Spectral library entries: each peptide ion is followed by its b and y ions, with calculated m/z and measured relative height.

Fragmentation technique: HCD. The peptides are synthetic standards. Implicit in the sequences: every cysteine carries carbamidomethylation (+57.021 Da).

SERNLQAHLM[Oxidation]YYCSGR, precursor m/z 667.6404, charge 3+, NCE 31
175.119[1431] [y1]
217.082[288] [b2]
364.688[480] [b6++]
400.206[362] [b7++]
468.736[9999] [b8++]
479.203[1822] [y4]
525.278[3305] [b9++]
533.228[582] [y8++]
598.796[3918] [b10++]
601.758[1825] [y9++]
637.276[987] [y10++]
642.266[3318] [y5]
680.327[507] [b11++]
728.369[2351] [b6]
761.859[347] [b12++]
799.406[9013] [b7]
805.330[4904] [y6]
814.869[361] [y13++]
936.465[2026] [b8]
952.365[3593] [y7]
1065.449[2531] [y8]

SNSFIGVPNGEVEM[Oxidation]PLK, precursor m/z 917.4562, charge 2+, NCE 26
147.113[94] [y1]
202.082[366] [b2]
289.114[577] [b3]
357.250[407] [y3]
436.183[764] [b4]
504.285[494] [y4]
549.267[530] [b5]
565.282[482] [y10++]
606.288[472] [b6]
614.816[74] [y11++]
633.328[238] [y5]
699.869[224] [y13++]
705.357[922] [b7]
732.396[198] [y6]
802.409[35] [b8]
861.439[71] [y7]
918.460[248] [y8]
1032.503[139] [y9]
1129.556[9999] [y10]
1228.624[442] [y11]
1285.646[3008] [y12]
1398.730[674] [y13]
1477.663[58] [b14]
1545.798[48] [y14]

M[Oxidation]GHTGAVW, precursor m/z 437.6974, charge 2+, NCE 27
205.097[9999] [y1]
286.118[251] [b6++]
304.166[1004] [y2]
342.123[745] [b3]
443.171[641] [b4]
500.192[509] [b5]
571.229[6850] [b6]
670.298[9330] [b7]

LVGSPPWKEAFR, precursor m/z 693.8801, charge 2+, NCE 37
175.119[1488] [y1]
213.160[3637] [b2]
270.181[1597] [b3]
322.187[366] [y2]
357.213[238] [b4]
393.224[1811] [y3]
418.724[584] [y6++]
467.251[4223] [y7++]
515.777[9999] [y8++]
522.267[1877] [y4]
559.293[414] [y9++]
587.804[374] [y10++]
637.338[395] [y11++]
650.362[2617] [y5]
836.441[2468] [y6]
933.494[7358] [y7]
1030.547[6869] [y8]
1117.579[582] [y9]
1174.600[6205] [y10]
1273.669[500] [y11]

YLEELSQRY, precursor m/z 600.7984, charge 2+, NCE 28
182.081[538] [y1]
277.155[3159] [b2]
333.682[128] [y5++]
338.182[398] [y2]
406.197[793] [b3]
462.725[77] [y7++]
466.241[706] [y3]
510.261[699] [b8++]
519.267[276] [y8++]
535.240[712] [b4]
553.273[3552] [y4]
648.324[256] [b5]
666.357[2387] [y5]
795.400[3564] [y6]
924.442[9999] [y7]
1019.516[207] [b8]
1037.526[1345] [y8]

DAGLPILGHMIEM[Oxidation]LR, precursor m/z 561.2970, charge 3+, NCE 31
175.119[1024] [y1]
187.071[1567] [b2]
244.093[4697] [b3]
357.177[761] [b4]
473.236[457] [y7++]
501.747[637] [y8++]
558.289[1610] [y9++]
564.281[484] [y4]
614.831[698] [y10++]
663.357[9999] [y11++]
677.365[554] [y5]
719.899[392] [y12++]
748.410[1655] [y13++]
808.406[596] [y6]
945.464[418] [y7]
1002.486[807] [y8]
1115.570[644] [y9]

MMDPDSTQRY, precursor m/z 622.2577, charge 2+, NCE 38
182.081[1169] [y1]
263.088[823] [b2]
338.182[398] [y2]
378.115[701] [b3]
433.704[907] [y7++]
466.241[496] [y3]
567.289[782] [y4]
654.321[5898] [y5]
769.348[2856] [y6]
866.400[9999] [y7]
981.427[1505] [y8]
1112.468[572] [y9]